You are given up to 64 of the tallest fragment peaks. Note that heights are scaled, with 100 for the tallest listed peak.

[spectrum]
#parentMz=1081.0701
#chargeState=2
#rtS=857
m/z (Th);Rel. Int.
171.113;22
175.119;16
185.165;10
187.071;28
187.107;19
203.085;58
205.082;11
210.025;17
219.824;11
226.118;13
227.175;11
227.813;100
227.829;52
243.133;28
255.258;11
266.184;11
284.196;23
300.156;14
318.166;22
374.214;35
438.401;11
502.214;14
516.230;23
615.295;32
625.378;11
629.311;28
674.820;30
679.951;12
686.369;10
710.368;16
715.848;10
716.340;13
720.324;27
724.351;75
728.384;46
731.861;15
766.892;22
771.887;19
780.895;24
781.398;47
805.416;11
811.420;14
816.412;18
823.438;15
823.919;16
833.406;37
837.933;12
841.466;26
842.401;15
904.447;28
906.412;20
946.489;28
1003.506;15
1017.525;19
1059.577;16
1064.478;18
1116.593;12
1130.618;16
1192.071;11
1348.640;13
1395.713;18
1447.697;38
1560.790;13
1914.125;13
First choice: VSGEELLIM[Oxidation]KESDILAVLEG (99%)
Modifications: oxidation on M9 | Calculated mass: 2160.1236 Da | Intensity explained: 31% | Bond coverage: 10 of 19 | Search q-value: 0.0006 | Neutral mass: 2160.126 Da | Order not fixed by the main ion series: V1-S2, G3-E5, M9-K10, E11-D13, L15-V17, E19-G20
Annotation:
y2-H2O: 187.071
b2: 187.107
y2: 205.082
b3-H2O: 226.118
LAV internal: 284.196
y3-H2O: 300.156
y3: 318.166
b5: 502.214
b6: 615.295
b7-H2O: 710.368
b13 2+: 724.351
b7: 728.384
b14-H2O 2+: 771.887
b14 2+: 780.895
b8: 841.466
b10: 1116.593
b13: 1447.697
b14: 1560.790

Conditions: Proteolysis was carried out with trypsin. The instrument in this experiment was Orbitrap Exploris 240.